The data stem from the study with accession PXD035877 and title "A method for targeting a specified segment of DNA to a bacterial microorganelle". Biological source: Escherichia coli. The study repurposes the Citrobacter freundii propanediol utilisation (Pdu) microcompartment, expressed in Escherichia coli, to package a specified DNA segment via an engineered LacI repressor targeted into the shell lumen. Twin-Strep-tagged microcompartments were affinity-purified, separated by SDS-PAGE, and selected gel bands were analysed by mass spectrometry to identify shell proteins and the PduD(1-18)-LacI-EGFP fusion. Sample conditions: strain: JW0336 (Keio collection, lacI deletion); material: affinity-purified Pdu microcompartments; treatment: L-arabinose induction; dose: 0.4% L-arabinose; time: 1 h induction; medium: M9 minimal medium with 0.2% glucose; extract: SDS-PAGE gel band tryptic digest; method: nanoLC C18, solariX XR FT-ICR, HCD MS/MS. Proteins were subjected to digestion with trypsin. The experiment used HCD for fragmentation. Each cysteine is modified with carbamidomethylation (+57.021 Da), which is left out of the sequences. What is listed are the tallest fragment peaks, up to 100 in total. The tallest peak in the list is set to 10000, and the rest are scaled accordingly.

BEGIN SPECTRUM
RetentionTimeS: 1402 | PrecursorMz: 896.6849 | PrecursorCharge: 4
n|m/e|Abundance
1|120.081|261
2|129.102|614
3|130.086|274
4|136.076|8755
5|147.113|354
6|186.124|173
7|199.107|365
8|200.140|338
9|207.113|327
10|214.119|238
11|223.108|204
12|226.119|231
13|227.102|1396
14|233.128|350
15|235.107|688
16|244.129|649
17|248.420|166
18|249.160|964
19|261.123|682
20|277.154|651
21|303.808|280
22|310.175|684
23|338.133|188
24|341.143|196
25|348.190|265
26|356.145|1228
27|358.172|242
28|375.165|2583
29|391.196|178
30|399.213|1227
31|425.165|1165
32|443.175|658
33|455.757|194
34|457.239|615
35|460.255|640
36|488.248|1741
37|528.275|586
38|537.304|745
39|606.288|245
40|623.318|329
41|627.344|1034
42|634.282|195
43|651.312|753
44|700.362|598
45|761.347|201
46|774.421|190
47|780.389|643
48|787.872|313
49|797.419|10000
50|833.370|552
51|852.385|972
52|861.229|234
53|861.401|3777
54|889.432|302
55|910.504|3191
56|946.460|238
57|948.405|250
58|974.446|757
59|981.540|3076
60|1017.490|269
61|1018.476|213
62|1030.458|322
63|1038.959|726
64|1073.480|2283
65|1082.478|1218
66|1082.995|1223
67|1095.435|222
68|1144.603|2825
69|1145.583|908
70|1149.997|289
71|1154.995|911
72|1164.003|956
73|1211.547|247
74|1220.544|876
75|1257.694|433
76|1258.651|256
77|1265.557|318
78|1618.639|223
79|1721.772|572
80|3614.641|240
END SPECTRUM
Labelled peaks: 797.419 = y6, 136.076 = imm(Y), 861.401 = b15 2+, 910.504 = y7, 981.540 = y8, 1144.603 = y9, 375.165 = int. PYN, 1073.480 = b19-H2O 2+, 488.248 = int. LPYN, 227.102 = b2-NH3, 356.145 = int. PEE, 399.213 = y6 2+, 1082.478 = b19 2+, 627.344 = b6, 852.385 = b15-H2O 2+, 249.160 = int. YL-CO, 1164.003 = b20 2+, 1154.995 = b20-H2O 2+, 1220.544 = b21 2+, 974.446 = b17 2+, 651.312 = int. PYNLY, 537.304 = y4, 1038.959 = b18 2+, 235.107 = int. YA, 310.175 = y2, 261.123 = int. PY, 443.175 = int. PEES, 277.154 = int. YL, 244.129 = b2, 780.389 = y6-NH3, 457.239 = b4, 129.102 = y1-H2O, 700.362 = y5, 528.275 = b5, 1721.772 = b15, 1257.694 = y10, 147.113 = y1, 233.128 = int. PY-CO, 207.113 = int. YA-CO, 1030.458 = b18-NH3 2+, 787.872 = b14 2+, 889.432 = b8, 130.086 = y1-NH3, 348.190 = int. LYA, 120.081 = imm(F), 1211.547 = b21-H2O 2+, 358.172 = b3, 214.119 = int. NV, 226.119 = b2-H2O, 341.143 = b3-NH3, 455.757 = y7 2+, 774.421 = b7, 338.133 = int. PEE-H2O, 391.196 = int. YNL, 186.124 = int. NV-CO
Best candidate: DKNVAVFDTAFHQTM[Oxidation]PEESYLYALPYNLYK (prob. 0.99)
Modified residues: oxidation on M15 | Formula: C166H239N37O50S | Theoretical neutral mass: 3582.7017 Da | Error: +2.4 ppm | Intensity explained: 87% | Bond coverage: 21 of 29 | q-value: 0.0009 | From protein: Acetate kinase (ackA, P0A6A5) | Order not shown by the fragments: D1-K2, T9-T14, P16-E17, N27-L28